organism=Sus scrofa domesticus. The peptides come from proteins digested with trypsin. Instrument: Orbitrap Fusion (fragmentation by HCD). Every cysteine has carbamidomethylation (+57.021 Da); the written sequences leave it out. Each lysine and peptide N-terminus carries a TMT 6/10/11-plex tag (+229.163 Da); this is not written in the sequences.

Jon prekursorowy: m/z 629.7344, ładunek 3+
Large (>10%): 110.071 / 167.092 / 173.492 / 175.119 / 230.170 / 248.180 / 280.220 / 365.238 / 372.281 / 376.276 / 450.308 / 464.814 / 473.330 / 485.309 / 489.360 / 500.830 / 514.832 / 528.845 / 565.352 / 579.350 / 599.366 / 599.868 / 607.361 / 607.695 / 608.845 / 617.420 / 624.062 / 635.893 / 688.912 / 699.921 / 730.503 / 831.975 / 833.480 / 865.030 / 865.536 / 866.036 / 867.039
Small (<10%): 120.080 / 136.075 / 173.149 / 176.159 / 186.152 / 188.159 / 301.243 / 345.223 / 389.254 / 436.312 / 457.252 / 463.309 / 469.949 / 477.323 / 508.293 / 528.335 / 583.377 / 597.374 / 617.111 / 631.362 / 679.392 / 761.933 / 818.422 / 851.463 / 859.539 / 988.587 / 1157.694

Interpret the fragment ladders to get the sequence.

The precursor ion at m/z 629.7344 carries charge 3+, so its neutral mass is 1886.181 Da.

Series: y; read from: C-terminus; start: water plus a proton (19.018):
y1 376.276: +357.258 = K(+229.16)
y2 489.360: +113.084 = L/I
y3 617.420: +128.060 = Q
y4 730.503: +113.083 = L/I
y5 859.539: +129.036 = E
y6 988.587: +129.048 = E
Delta (MH+ - last y): 898.60 = an unassigned stretch

These singly charged ions give only part of the sequence: [898.60]EELQLK. L is written for L/I.

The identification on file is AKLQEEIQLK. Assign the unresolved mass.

Gap 898.60 -> (+229.16)-AK(+229.16)LQ (898.601)
Total: 1886.181 Da calculated, 1886.181 Da from the precursor.

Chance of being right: 0.99
Identified fragments: [(230.170, "tag ion"), (376.276, "y_1+"), (450.308, "b_4++"), (489.360, "y_2+"), (514.832, "b_5++"), (579.350, "b_6++"), (617.420, "y_3+"), (624.062, "parent-NH3+++"), (635.893, "b_7++"), (699.921, "b_8++"), (730.503, "y_4+"), (859.539, "y_5+"), (988.587, "y_6+"), (1157.694, "b_6+")]